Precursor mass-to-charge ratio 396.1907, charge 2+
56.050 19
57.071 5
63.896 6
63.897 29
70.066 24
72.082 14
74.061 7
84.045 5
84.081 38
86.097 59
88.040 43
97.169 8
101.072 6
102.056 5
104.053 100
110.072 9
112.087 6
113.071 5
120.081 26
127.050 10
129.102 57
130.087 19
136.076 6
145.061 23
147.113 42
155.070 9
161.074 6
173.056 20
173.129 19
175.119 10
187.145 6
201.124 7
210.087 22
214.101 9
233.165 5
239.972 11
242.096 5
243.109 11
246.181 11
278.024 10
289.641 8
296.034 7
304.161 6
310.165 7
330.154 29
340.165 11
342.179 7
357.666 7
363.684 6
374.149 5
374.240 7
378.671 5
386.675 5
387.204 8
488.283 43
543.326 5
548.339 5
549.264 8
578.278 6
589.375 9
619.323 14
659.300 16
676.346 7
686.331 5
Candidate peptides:
- DGMNQVK: confident, 99%
Elemental formula: C31H54N10O12S; Calculated monoisotopic mass: 790.3643 Da; Precursor error: +3.2 ppm; Share of listed intensity explained: 48%; Cleavages seen: 6 of 6; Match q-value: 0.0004; From protein: Ergic53, isoform A (ergic53, Q9V3A8); Taxon: Drosophila melanogaster; Neutral mass: 790.367 Da; Residues whose order the peaks leave open: none
Marked peaks: 147.113 -> y1 +K, 246.181 -> y2 +V, 374.240 -> y3 +Q, 488.283 -> y4 +N, 619.323 -> y5 +M, 310.165 -> y5(2+), 676.346 -> y6 +G, 173.056 -> b2 +DG, 129.102 -> y1-H2O, 130.087 -> y1-NH3, 88.040 -> a1, 145.061 -> a2, 342.179 -> NQV internal, 374.149 -> MNQ internal, 72.082 -> imm V, 84.045 -> imm Q-NH3, 84.081 -> imm K-NH3, 101.072 -> imm Q, 104.053 -> imm M

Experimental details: The sample originates from Drosophila melanogaster. Sample details: strain: S2R+; material: cells; genotype: control knockdown (lacZ dsRNA). Proteolysis: trypsin. MS2 spectra: HCD, acquired on Q Exactive Plus.